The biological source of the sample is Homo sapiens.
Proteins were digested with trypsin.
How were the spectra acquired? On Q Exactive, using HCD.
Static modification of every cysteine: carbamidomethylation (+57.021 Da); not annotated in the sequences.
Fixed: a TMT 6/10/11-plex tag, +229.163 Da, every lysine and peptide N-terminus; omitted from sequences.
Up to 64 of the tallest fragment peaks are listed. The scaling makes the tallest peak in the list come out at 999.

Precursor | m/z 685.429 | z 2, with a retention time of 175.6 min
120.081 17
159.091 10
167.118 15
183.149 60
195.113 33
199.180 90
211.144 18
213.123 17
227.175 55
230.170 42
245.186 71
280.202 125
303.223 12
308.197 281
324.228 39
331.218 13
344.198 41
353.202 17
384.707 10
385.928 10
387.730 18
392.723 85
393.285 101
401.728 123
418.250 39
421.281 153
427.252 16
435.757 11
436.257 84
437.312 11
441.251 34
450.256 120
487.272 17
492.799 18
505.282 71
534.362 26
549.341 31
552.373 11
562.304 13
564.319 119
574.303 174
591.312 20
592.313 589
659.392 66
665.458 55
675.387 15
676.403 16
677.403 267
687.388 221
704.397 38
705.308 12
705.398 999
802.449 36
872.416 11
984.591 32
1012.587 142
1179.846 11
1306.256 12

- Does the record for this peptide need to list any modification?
  No modifications to list.

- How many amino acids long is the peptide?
  Residue count: 11.

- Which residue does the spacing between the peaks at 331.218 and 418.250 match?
  The residue matching the gap of 87.032 is serine (S), residue mass 87.032.

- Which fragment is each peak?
  internal PP-CO (167.118) | internal IP-CO (183.149) | internal PP (195.113) | internal IP (211.144) | y2-H2O+ (227.175) | tag ion (230.170) | y2+ (245.186) | a1+ (303.223) | internal IPP (308.197) | internal PII (324.228) | b1+ (331.218) | b2+ (418.250) | internal IPPI (421.281) | internal PIIL (437.312) | b3-H2O+ (487.272) | b3+ (505.282) | internal PPIIL (534.362) | a4+ (564.319) | b4-H2O+ (574.303) | b4+ (592.313) | y6+ (665.458) | a5+ (677.403) | b5-H2O+ (687.388) | b5+ (705.398) | b6+ (802.449) | a8+ (984.591) | b8+ (1012.587)

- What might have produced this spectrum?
  TSSSIPPIILL [0.99]